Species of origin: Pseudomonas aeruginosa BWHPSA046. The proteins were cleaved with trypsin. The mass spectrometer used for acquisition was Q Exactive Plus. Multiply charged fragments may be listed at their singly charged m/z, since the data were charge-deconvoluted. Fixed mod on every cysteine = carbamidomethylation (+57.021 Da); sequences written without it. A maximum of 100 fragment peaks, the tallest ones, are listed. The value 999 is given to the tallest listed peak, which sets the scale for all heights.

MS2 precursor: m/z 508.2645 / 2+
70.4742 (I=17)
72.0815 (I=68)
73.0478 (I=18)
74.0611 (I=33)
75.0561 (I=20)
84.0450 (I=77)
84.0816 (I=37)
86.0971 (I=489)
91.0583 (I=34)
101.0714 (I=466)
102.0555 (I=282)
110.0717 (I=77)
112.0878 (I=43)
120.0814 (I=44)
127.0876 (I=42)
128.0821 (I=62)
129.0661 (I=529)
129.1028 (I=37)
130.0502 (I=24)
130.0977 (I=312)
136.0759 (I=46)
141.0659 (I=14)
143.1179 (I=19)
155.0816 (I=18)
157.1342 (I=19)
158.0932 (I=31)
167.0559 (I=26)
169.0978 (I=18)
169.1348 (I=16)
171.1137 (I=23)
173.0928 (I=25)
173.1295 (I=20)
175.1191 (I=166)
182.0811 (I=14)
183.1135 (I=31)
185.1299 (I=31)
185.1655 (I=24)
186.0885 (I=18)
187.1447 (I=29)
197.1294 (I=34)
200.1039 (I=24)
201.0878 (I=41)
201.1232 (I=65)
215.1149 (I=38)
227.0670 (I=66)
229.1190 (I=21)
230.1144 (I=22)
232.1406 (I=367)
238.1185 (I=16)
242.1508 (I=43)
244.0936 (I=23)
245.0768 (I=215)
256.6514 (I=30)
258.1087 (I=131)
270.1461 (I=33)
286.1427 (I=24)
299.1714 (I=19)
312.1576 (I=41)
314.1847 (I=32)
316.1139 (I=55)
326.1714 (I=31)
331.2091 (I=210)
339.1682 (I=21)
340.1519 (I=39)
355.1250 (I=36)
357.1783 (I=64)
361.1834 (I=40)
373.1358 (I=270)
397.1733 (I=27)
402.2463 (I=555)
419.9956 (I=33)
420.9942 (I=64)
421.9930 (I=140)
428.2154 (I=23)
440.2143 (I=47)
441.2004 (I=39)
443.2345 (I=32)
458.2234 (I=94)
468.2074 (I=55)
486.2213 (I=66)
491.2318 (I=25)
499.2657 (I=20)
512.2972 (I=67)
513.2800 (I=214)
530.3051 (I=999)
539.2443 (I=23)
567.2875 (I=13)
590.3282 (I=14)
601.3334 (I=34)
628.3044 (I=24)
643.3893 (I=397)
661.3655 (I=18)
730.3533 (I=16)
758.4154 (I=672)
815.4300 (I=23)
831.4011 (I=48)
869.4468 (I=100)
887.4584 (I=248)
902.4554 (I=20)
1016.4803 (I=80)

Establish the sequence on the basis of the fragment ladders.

The precursor sits at m/z 508.2645 with charge 2+, so the neutral mass is 1014.514 Da.

In the y series, reading runs from the C-terminus and begins at water plus a proton (19.018):
y1 175.1191: +156.1013 = R
y2 232.1406: +57.0215 = G
y3 331.2091: +99.0685 = V
y4 402.2463: +71.0372 = A
y5 530.3051: +128.0588 = Q
y6 643.3893: +113.0842 = L/I
y7 758.4154: +115.0261 = D
y8 887.4584: +129.0430 = E
Gap from the last y ion to MH+: 128.06 = a gap consistent with Q, or A + G

b ladder (N-terminus first), start = proton (1.007):
b 129.0661: +128.0588 = a gap consistent with Q, or A + G
b 258.1087: +129.0426 = E
b 373.1358: +115.0271 = D
b 486.2213: +113.0855 = L/I

Together the steps give (128.0588 Da)EDLQAVGR, with each open stretch written as its mass. L = Leu or Ile.

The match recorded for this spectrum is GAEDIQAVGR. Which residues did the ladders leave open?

128.0588 = GA (calculated 128.059)
Its calculated mass is 1014.509 Da, and the precursor gives 1014.514.

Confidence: near certain
What each peak is: 175.12 [y1+] | 232.14 [y2+] | 331.21 [y3+] | 402.25 [y4+] | 530.31 [y5+] | 643.39 [y6+] | 758.42 [y7+] | 887.46 [y8+] | 129.07 [b2+] | 258.11 [b3+] | 373.14 [b4+] | 486.22 [b5+] | 158.09 [y1-NH3+] | 215.11 [y2-NH3+] | 314.18 [y3-NH3+] | 513.28 [y5-NH3+] | 869.45 [y8-H2O+] | 355.13 [b4-H2O+] | 468.21 [b5-H2O+] | 101.07 [a2+] | 230.11 [a3+] | 458.22 [a5+] | 143.12 [internal AV-CO] | 171.11 [internal AV] | 173.09 [internal AE-CO] | 200.10 [internal QA] | 201.09 [internal AE] | 201.12 [internal DI-CO] | 227.07 [internal ED-H2O] | 229.12 [internal DI] | 242.15 [internal IQ] | 245.08 [internal ED] | 299.17 [internal QAV] | 316.11 [internal AED] | 357.18 [internal DIQ] | 428.22 [internal DIQA] | 72.08 [imm V] | 84.05 [imm E-H2O] | 86.10 [imm L/I] | 102.06 [imm E] | 112.09 [imm R-NH3]